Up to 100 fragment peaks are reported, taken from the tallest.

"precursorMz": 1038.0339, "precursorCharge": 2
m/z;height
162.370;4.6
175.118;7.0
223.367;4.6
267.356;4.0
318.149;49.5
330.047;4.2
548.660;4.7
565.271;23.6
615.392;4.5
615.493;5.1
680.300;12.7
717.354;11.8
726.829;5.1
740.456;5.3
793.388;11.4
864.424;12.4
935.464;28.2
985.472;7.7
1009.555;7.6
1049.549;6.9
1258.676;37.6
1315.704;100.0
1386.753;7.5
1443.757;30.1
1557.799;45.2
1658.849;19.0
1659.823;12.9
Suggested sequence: VAM[+15.9949]VTNGAGPIIAAIDNFER (0.99)
Elemental formula: C90H147N25O29S
Precursor mass error: +0.7 ppm
Matched intensity: 81%
Cleavages seen: 13 of 19
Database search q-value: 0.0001
Protein match: CoA-binding protein (NVIE_003120, A0A060HMT2)
Precursor neutral mass: 2074.053 Da
Residues whose order the peaks leave open: V1-M3, P10-I12, N17-E19
Fragment annotation:
y(1): 175.12
b(3): 318.15
y(4): 565.27
y(5): 680.30
y(6): 793.39
y(7): 864.42
y(8): 935.46
y(11): 1258.68
y(12): 1315.70
y(13): 1386.75
y(14): 1443.76
y(15): 1557.80
y(16): 1658.85

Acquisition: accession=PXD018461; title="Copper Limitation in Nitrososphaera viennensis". Species of origin: Nitrososphaera viennensis EN76. Sample conditions: strain: EN76; material: cells; treatment: copper limitation (TETA chelator); time: 13 days; extract: TRIzol protein extract. Proteins were proteolysed with trypsin. The mass spectrometer was Q Exactive Plus. Note that fragments of known charge are reported as if singly charged.